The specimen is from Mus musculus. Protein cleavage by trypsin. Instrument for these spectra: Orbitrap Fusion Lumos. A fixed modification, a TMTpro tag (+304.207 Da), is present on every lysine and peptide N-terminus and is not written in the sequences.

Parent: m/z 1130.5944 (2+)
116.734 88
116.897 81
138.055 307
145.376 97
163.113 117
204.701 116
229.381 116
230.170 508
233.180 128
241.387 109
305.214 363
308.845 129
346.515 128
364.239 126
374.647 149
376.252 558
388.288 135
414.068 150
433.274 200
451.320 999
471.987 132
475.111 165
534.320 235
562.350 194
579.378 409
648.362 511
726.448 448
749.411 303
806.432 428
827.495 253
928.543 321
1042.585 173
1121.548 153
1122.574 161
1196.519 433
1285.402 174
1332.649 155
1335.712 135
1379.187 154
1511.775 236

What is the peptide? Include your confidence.
AGTNTGPNNSNTTFQK 0.99

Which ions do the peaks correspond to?
305.21 = intact tag; 376.25 = b1; 433.27 = b2; 451.32 = y1; 534.32 = b3; 562.35 = y2-NH3; 579.38 = y2; 648.36 = b4; 726.45 = y3; 749.41 = b5; 806.43 = b6; 827.50 = y4; 928.54 = y5; 1042.59 = y6; 1332.65 = b11; 1511.78 = y11

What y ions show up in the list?
y1, y2, y3, y4, y5, y6 and y11.

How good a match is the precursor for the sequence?
That is an error of +0.1 ppm, since the calculated m/z is 1130.5943.

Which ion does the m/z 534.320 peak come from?
Assignment for m/z 534.320: b3, i.e. the first 3 residues (AGT), charge 1+.

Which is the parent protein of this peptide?
Bcl-2-associated transcription factor 1 (Bclaf1, Q8K019), residues 812 to 827.